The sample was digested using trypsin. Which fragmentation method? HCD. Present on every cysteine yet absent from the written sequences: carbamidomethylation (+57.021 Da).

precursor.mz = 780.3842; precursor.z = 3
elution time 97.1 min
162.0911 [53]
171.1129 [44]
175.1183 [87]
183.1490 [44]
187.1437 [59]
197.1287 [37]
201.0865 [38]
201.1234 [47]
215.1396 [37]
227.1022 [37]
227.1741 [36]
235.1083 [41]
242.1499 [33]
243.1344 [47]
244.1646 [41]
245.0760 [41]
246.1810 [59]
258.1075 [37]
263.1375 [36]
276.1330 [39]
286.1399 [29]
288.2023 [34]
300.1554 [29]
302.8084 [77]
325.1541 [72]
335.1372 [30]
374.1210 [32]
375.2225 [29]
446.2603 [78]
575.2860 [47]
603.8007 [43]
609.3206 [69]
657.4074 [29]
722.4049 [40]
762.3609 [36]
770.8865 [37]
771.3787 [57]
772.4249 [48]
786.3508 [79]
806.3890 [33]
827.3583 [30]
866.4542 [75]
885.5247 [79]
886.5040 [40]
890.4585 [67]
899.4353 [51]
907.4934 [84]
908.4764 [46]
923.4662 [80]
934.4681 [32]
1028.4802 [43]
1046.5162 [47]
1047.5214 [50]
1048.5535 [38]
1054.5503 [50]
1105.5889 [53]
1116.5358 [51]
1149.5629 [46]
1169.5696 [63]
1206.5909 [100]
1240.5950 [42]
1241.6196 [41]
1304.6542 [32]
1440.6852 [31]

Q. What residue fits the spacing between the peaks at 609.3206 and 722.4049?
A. It works out to 113.0843, which fits leucine or isoleucine (L/I) (residue mass 113.0841).

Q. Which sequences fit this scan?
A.
* GIDEEELIEAADFQGLYAEVK (prob. 99%)

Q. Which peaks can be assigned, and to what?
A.
246.18: y2+ +VK
375.22: y3+ +E
446.26: y4+ +A
609.32: y5+ +Y
722.40: y6+ +L
907.49: y8+ +QG
1054.55: y9+ +F
1169.57: y10+ +D
1440.69: y13+ +EAA
171.11: b2+ +GI
286.14: b3+ +D
786.35: b7+
899.44: b8+ +I
1028.48: b9+ +E
890.46: y8-NH3+
258.11: int AAD
300.16: int AEV
374.12: int DEE

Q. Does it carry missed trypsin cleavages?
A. Count: 0.

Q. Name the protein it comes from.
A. Gasdermin-D (Gsdmd, Q9D8T2), residues 277 to 297.

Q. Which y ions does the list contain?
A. y2, y3, y4, y5, y6, y8, y9, y10 and y13.